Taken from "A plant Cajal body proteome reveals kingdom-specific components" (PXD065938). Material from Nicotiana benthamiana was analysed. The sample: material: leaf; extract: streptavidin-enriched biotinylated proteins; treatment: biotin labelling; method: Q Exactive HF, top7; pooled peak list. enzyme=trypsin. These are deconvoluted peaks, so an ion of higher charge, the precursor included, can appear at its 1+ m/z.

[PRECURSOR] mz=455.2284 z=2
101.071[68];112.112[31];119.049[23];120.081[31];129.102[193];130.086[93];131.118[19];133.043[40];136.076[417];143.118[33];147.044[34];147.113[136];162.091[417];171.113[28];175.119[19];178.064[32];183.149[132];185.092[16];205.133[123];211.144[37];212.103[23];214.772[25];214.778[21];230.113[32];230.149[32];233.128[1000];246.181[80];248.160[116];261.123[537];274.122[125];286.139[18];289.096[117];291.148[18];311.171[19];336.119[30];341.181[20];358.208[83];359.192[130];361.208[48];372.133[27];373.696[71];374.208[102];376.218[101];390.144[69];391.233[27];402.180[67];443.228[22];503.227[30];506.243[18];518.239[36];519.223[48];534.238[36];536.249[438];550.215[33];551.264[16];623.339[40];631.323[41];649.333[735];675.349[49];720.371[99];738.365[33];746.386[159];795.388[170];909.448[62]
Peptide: [Delta:H(2)C(2)]-YALC[Carbamidomethyl]QTK
Est. probability: 0.60
Neutral mass: 908.442 Da
Explained peaks:
- Q immonium, 101.071
- y(1)-H2O, 129.102
- y(1)-NH3, 130.086
- C(cam) immonium, 133.043
- Y immonium, 136.076
- y(1), 147.113
- a(1), 162.091
- QT-H2O internal, 212.103
- QT internal, 230.113
- y(2)-H2O, 230.149
- a(2), 233.128
- y(2), 248.160
- b(2), 261.123
- LC[Carbamidomethyl] internal, 274.122
- C[Carbamidomethyl]Q internal, 289.096
- y(3)-H2O, 358.208
- y(3)-NH3, 359.192
- C[Carbamidomethyl]QT-H2O internal, 372.133
- b(3), 374.208
- y(3), 376.218
- C[Carbamidomethyl]QT internal, 390.144
- LC[Carbamidomethyl]Q internal, 402.180
- LC[Carbamidomethyl]QT internal, 503.227
- a(4), 506.243
- y(4)-H2O, 518.239
- y(4)-NH3, 519.223
- b(4), 534.238
- y(4), 536.249
- y(5)-H2O, 631.323
- y(5), 649.333
- y(6), 720.371
- p, 909.448